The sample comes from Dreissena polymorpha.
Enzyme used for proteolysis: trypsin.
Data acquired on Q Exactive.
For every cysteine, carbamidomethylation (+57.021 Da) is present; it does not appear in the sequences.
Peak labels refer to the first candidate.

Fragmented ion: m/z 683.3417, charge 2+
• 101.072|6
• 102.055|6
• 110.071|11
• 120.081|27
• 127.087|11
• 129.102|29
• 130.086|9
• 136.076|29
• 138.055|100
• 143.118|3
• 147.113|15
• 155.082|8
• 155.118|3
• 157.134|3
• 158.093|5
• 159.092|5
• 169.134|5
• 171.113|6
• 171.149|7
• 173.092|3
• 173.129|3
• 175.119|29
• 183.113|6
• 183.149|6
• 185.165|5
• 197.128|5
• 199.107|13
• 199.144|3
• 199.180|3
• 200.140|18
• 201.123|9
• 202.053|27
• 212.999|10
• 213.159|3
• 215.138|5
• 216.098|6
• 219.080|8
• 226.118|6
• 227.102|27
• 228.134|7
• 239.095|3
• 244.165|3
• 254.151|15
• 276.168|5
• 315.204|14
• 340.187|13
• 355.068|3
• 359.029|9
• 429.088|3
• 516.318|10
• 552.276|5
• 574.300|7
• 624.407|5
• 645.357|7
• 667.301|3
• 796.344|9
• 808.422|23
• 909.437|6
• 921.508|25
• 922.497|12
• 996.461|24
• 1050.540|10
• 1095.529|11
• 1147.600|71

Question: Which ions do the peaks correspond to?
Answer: 175.12 is y1 +R; 516.32 is y4 +LVE; 645.36 is y5 +E; 808.42 is y6 +Y; 921.51 is y7 +L; 1050.54 is y8 +E; 1147.60 is y9 +P; 574.30 is y9^2; 219.08 is b2 +AM[Oxidation]; 158.09 is y1-17; 155.08 is b2-64; 340.19 is int. PEL; 102.06 is E immonium; 136.08 is Y immonium

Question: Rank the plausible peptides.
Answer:
  AM[Oxidation]PELYELVER, firm

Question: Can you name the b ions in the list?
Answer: b2.